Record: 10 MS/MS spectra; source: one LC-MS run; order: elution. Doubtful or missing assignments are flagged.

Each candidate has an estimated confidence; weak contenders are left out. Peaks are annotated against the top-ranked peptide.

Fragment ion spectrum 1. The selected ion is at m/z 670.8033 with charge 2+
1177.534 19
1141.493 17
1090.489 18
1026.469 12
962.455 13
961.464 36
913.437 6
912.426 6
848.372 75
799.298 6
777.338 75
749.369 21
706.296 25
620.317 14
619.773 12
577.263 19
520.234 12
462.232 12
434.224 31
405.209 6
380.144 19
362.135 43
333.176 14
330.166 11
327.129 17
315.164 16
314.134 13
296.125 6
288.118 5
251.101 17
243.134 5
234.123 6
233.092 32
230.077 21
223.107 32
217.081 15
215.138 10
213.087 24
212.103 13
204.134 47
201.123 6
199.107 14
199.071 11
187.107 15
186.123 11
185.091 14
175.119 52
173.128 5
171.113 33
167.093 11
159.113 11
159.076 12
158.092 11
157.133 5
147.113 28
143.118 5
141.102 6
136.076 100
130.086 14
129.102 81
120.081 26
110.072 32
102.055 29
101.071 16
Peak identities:
| m/z | ion |
|---|---|
| 136.08 | imm. Y |
| 848.37 | y7 |
| 777.34 | y6 |
| 175.12 | y1 |
| 362.14 | b3-H2O |
| 961.46 | y8 |
| 223.11 | a2 |
| 233.09 | b2-H2O |
| 102.06 | imm. E |
| 706.30 | y5 |
| 380.14 | b3 |
| 1177.53 | y10 |
| 1090.49 | y9 |
| 251.10 | b2 |
| 217.08 | internal SE |
| 520.23 | y4 |
| 158.09 | y1-NH3 |
| 199.07 | internal SE-H2O |
| 330.17 | internal SEL |
| 215.14 | internal EL-CO |
| 405.21 | y3 |
| 243.13 | internal EL |
Interpretation: YSELAAE[Carbamidomethyl]DTER
Reliability: 40%
Next best: YSELAAED[Carbamidomethyl]TER (20%); YSELAAEDTE[Carbamidomethyl]R (15%)
The site of the modification is ambiguous.

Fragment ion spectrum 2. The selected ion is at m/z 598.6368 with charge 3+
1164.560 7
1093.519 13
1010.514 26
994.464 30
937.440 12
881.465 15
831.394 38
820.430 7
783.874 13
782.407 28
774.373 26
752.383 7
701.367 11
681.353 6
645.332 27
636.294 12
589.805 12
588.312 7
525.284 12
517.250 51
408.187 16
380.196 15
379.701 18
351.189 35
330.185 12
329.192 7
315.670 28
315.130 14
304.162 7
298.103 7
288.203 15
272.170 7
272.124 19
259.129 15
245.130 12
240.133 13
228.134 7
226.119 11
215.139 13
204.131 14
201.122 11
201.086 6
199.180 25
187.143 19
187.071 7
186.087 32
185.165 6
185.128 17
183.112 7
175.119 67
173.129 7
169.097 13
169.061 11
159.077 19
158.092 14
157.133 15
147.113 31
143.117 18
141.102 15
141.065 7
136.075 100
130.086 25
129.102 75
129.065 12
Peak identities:
| m/z | ion |
|---|---|
| 136.08 | imm. Y |
| 175.12 | y1 |
| 517.25 | b4 |
| 831.39 | y7 |
| 351.19 | b6++ |
| 994.46 | y8 |
| 315.67 | b5++ |
| 645.33 | y5 |
| 774.37 | y6 |
| 159.08 | internal GE-CO |
| 185.13 | internal IA |
| 380.20 | b3 |
| 288.20 | y2 |
| 157.13 | internal IA-CO |
| 259.13 | b4++ |
| 158.09 | y1-NH3 |
| 1093.52 | y9 |
| 169.06 | internal GE-H2O |
| 701.37 | b6 |
| 1164.56 | y10 |
| 187.07 | internal GE |
| 588.31 | y4 |
Interpretation: HLEHIAVYGEGNE[Carbamidomethyl]LR
Reliability: 70%

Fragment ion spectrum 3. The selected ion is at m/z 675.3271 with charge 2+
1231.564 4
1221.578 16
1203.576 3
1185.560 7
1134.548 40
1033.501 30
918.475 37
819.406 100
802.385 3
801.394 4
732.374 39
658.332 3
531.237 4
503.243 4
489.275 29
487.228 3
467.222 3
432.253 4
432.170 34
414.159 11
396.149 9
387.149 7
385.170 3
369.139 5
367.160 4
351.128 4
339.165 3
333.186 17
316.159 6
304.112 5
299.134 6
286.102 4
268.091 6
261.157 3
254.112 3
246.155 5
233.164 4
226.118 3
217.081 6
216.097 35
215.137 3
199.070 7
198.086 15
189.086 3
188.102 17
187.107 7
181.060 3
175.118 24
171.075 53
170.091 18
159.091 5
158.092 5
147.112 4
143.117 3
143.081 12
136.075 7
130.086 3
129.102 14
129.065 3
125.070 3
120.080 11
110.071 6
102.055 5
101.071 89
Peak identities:
| m/z | ion |
|---|---|
| 819.41 | y8 |
| 101.07 | a1 |
| 171.08 | internal ST-H2O |
| 1134.55 | y11 |
| 732.37 | y7 |
| 918.48 | y9 |
| 216.10 | b2 |
| 432.17 | b4 |
| 1033.50 | y10 |
| 489.28 | y5 |
| 175.12 | y1 |
| 333.19 | y3 |
| 188.10 | a2 |
| 1221.58 | y12 |
| 198.09 | b2-H2O |
| 414.16 | b4-H2O |
| 187.11 | internal VS |
| 199.07 | internal TD-H2O |
| 217.08 | internal TD |
| 299.13 | b3-H2O |
| 316.16 | y3-NH3 |
| 304.11 | internal STD |
| 158.09 | y1-NH3 |
| 159.09 | imm. W |
| 246.16 | y2 |
| 432.25 | y4 |
| 286.10 | internal STD-H2O |
| 531.24 | b5 |
| 801.39 | y8-H2O |
| 503.24 | a5 |
| 1203.58 | y12-H2O |
| 129.07 | b1 |
| 189.09 | internal ST |
| 802.39 | y8-NH3 |
| 658.33 | y6-NH3 |
Interpretation: [Carbamidomethyl]-ASTDVSGWGVSAR
Reliability: 80%

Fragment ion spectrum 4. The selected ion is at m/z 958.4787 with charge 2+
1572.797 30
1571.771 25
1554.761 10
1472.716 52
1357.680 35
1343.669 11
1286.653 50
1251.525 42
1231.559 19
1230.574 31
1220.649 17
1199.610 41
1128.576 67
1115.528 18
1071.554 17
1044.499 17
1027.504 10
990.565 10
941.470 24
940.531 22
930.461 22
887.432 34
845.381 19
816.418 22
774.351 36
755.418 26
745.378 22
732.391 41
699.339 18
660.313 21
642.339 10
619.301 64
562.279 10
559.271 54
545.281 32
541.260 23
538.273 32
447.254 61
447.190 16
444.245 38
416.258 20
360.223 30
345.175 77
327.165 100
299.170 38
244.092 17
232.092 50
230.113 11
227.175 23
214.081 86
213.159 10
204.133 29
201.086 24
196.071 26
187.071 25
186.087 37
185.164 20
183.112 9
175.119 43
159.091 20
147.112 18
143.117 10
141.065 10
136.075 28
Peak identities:
| m/z | ion |
|---|---|
| 327.17 | b3-H2O |
| 214.08 | b2-H2O |
| 345.18 | b3 |
| 1128.58 | y10 |
| 559.27 | b5 |
| 1472.72 | y14 |
| 232.09 | b2 |
| 1286.65 | y12 |
| 1199.61 | y11 |
| 299.17 | internal ALN |
| 444.25 | b4 |
| 774.35 | y6 |
| 1357.68 | y13 |
| 887.43 | y7 |
| 545.28 | y4 |
| 187.07 | internal DA |
| 1571.77 | y15 |
| 541.26 | b5-H2O |
| 660.31 | y5 |
| 185.16 | internal IV-CO |
| 147.11 | y1 |
| 1071.55 | y9 |
| 230.11 | internal ASA |
| 1554.76 | y15-NH3 |
| 213.16 | internal IV |
Interpretation: [Carbamidomethyl]-SSIVDASAGIALNDNFHK
Reliability: 75%

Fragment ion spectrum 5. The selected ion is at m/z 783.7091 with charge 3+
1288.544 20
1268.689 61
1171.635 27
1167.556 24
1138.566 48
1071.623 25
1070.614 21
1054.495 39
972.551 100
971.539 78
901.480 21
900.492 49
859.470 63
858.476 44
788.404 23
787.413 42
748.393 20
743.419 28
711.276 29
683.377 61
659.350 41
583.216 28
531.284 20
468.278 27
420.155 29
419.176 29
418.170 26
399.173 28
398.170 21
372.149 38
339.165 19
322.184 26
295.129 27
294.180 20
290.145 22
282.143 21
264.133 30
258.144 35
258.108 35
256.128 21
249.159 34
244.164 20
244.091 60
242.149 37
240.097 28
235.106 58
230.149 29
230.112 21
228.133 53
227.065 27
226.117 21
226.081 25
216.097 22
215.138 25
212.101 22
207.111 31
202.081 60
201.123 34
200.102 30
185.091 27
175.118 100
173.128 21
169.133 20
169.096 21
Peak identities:
| m/z | ion |
|---|---|
| 175.12 | y1 |
| 971.54 | y8 |
| 683.38 | y12++ |
| 1268.69 | y11 |
| 900.49 | y7 |
| 787.41 | y6 |
| 659.35 | y5 |
| 264.13 | internal SPP-H2O |
| 711.28 | b5 |
| 420.16 | b3 |
| 583.22 | b4 |
| 1171.64 | y10 |
| 290.15 | y2 |
| 282.14 | internal SPP |
| 531.28 | y4 |
Interpretation: [Carbamidomethyl]-M[Oxidation]SQYQADSPPSLALQQQIDR
Reliability: 70%

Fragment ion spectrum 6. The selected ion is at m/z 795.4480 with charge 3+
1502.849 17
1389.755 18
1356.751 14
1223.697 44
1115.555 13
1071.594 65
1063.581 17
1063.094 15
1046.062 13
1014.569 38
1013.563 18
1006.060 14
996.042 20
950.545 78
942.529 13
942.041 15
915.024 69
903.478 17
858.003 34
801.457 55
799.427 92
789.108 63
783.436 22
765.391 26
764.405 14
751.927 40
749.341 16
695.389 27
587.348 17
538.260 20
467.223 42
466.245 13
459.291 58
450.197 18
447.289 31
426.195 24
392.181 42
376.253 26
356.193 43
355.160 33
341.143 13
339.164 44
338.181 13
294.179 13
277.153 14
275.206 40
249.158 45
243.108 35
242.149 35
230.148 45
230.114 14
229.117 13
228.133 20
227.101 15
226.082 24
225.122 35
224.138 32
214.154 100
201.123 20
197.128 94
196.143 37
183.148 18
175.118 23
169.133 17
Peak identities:
| m/z | ion |
|---|---|
| 214.15 | a2 |
| 950.55 | y17++ |
| 915.02 | y16++ |
| 1071.59 | y19++ |
| 789.11 | parent-H2O+++ |
| 801.46 | y14++ |
| 230.15 | internal TK |
| 339.16 | b3-NH3 |
| 356.19 | b3 |
| 467.22 | b4-NH3 |
| 751.93 | y13++ |
| 275.21 | y2 |
| 1014.57 | y18++ |
| 243.11 | internal NQ |
| 242.15 | b2 |
| 225.12 | b2-NH3 |
| 858.00 | y15++ |
| 224.14 | b2-H2O |
| 447.29 | y4 |
| 695.39 | y12++ |
| 376.25 | y3 |
| 765.39 | b7-NH3 |
| 538.26 | b5-NH3 |
| 201.12 | internal IS |
| 228.13 | internal LN |
| 1389.76 | y12 |
| 1063.58 | b10-H2O |
| 1502.85 | y13 |
| 903.48 | b16-H2O++ |
| 587.35 | y10++ |
| 1006.06 | y18-NH3++ |
| 764.41 | b7-H2O |
| 338.18 | b3-H2O |
| 466.25 | b4-H2O |
| 1046.06 | b19-H2O++ |
Interpretation: QLNQANLVISEIRNETIATKK as its M+1 isotope
Reliability: 99%

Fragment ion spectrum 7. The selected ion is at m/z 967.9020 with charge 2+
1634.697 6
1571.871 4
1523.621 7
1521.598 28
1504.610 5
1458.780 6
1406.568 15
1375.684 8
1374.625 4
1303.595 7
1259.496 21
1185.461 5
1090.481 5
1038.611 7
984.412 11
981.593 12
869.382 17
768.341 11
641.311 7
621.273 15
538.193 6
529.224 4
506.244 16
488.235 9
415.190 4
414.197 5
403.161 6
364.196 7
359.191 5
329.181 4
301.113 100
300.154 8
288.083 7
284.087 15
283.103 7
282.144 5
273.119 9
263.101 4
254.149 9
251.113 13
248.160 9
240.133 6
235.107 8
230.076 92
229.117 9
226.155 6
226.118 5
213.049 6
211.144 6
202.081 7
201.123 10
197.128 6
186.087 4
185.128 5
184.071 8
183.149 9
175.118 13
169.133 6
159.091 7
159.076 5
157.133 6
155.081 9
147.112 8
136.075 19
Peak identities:
| m/z | ion |
|---|---|
| 301.11 | b3 |
| 230.08 | b2 |
| 1521.60 | y12 |
| 1259.50 | y10 |
| 869.38 | y7 |
| 506.24 | y4 |
| 1406.57 | y11 |
| 621.27 | y5 |
| 284.09 | b3-NH3 |
| 768.34 | y6 |
| 984.41 | y8 |
| 201.12 | internal ID-CO |
| 248.16 | y2 |
| 273.12 | a3 |
| 488.24 | y4-H2O |
| 229.12 | internal ID |
| 147.11 | y1 |
| 235.11 | internal DF-CO |
| 300.15 | internal DAI |
| 159.09 | imm. W |
| 202.08 | a2 |
| 283.10 | b3-H2O |
| 157.13 | internal AI-CO |
| 213.05 | b2-NH3 |
| 538.19 | internal DFGW[Dioxidation] |
| 1185.46 | y9-NH3 |
| 414.20 | b4 |
| 359.19 | y3-H2O |
| 185.13 | internal AI |
| 529.22 | b5 |
| 263.10 | internal DF |
Interpretation: NDAIDFGW[Dioxidation]DTFDEETK
Reliability: 90%

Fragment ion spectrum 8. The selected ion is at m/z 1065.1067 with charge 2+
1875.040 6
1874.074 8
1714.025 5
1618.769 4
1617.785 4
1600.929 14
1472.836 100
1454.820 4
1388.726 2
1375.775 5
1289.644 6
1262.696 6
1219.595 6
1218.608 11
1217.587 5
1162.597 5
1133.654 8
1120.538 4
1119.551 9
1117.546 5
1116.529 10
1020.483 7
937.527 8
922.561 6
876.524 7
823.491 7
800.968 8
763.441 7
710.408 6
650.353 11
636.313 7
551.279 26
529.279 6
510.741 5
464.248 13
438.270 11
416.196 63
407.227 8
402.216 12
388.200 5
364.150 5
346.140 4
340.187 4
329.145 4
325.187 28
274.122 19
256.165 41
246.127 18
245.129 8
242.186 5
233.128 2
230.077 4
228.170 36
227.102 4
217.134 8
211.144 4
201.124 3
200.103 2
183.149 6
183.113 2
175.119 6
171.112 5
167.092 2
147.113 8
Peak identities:
| m/z | ion |
|---|---|
| 1472.84 | y14 |
| 416.20 | b3 |
| 256.17 | b2 |
| 228.17 | a2 |
| 551.28 | y5 |
| 274.12 | internal C[Carbamidomethyl]L |
| 246.13 | internal C[Carbamidomethyl]L-CO |
| 1600.93 | y15 |
| 464.25 | y4 |
| 402.22 | internal C[Carbamidomethyl]LK |
| 650.35 | y6 |
| 1874.07 | y17 |
| 800.97 | y15++ |
| 937.53 | y17++ |
| 407.23 | y3 |
| 1133.65 | y11 |
| 147.11 | y1 |
| 763.44 | y7 |
| 876.52 | y8 |
| 183.15 | internal PL-CO |
| 529.28 | b4 |
| 1262.70 | y12 |
| 1714.03 | y16 |
| 242.19 | internal LK |
| 171.11 | internal GL |
| 388.20 | a3 |
| 1375.78 | y13 |
| 211.14 | internal PL |
| 340.19 | internal PLE |
| 1454.82 | y14-H2O |
Interpretation: [Carbamidomethyl]-VVC[Carbamidomethyl]LKPLESGLLLVSGPYK
Reliability: 75%

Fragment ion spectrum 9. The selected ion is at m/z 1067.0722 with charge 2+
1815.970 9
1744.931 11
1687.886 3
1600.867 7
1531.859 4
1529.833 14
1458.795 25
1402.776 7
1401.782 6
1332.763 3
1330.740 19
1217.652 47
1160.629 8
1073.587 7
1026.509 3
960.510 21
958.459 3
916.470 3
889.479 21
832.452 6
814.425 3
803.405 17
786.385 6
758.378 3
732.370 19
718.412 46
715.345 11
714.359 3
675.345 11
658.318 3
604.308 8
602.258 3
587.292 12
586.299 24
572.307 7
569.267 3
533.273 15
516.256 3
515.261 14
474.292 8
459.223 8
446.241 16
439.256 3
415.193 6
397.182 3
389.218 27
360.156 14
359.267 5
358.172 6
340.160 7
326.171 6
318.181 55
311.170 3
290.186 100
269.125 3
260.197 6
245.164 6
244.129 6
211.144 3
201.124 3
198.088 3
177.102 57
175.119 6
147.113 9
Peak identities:
| m/z | ion |
|---|---|
| 290.19 | a2 |
| 177.10 | a1 |
| 318.18 | b2 |
| 1217.65 | y12 |
| 718.41 | y6 |
| 389.22 | b3 |
| 1458.80 | y15 |
| 586.30 | b6-H2O |
| 889.48 | y8 |
| 960.51 | y9 |
| 1330.74 | y13 |
| 732.37 | b8 |
| 803.41 | b9 |
| 446.24 | b4 |
| 533.27 | b5 |
| 1529.83 | y16 |
| 515.26 | b5-H2O |
| 360.16 | internal PFD |
| 675.35 | b7 |
| 1744.93 | y19 |
| 147.11 | y1 |
| 1815.97 | y20 |
| 1160.63 | y11 |
| 474.29 | y4 |
| 604.31 | b6 |
| 459.22 | internal PFDV |
| 1402.78 | y14 isotope |
| 1073.59 | y10 |
| 572.31 | y11-NH3++ |
| 1600.87 | y17 |
| 340.16 | internal AGNP |
| 260.20 | y2 |
| 1401.78 | y14 |
| 832.45 | y7 |
| 359.27 | y3 |
| 269.13 | internal GNP |
| 714.36 | b8-H2O |
| 1687.89 | y18 |
| 201.12 | internal SI |
Interpretation: [Carbamidomethyl]-FLAGSAAGAIGSIAGNPFDVLK
Reliability: 65%

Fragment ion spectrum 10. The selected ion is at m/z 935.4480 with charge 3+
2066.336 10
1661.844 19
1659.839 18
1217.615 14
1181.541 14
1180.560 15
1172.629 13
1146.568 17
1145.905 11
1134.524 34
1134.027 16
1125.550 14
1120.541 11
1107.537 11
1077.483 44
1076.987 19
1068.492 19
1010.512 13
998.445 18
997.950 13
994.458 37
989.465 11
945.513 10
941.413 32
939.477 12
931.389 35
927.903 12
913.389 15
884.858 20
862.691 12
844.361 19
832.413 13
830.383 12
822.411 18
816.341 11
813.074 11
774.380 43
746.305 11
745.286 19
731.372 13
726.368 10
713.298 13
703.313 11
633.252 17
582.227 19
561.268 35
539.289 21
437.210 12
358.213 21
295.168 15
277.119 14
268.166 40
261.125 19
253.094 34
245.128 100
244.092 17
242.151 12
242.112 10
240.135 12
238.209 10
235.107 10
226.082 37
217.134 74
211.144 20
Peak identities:
| m/z | ion |
|---|---|
| 1077.48 | b20++ isotope |
| 268.17 | internal GLP |
| 226.08 | b4-NH3++ |
| 931.39 | b8 |
| 253.09 | b2 |
| 941.41 | b17++ |
| 358.21 | internal LPF |
| 539.29 | y4 |
| 884.86 | b16++ |
| 582.23 | b5 |
| 1076.99 | b20++ |
| 844.36 | b7 |
| 745.29 | b6 |
| 998.45 | b18++ isotope |
| 822.41 | y22+++ |
| 913.39 | b8-H2O |
| 295.17 | y2 |
| 997.95 | b18++ |
| 242.11 | internal SPG |
Interpretation: HDSQNYVSPGFDGLDNLITGLPFLY with a sodium ion in place of a proton (+21.982 Da); the site is not settled
Reliability: 40%

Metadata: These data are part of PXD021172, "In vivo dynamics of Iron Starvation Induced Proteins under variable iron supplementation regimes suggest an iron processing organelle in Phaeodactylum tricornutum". Sampled organism(s): Phaeodactylum tricornutum. Sample conditions: material: cells. The digesting enzyme was trypsin. Which instrument? Q Exactive Plus.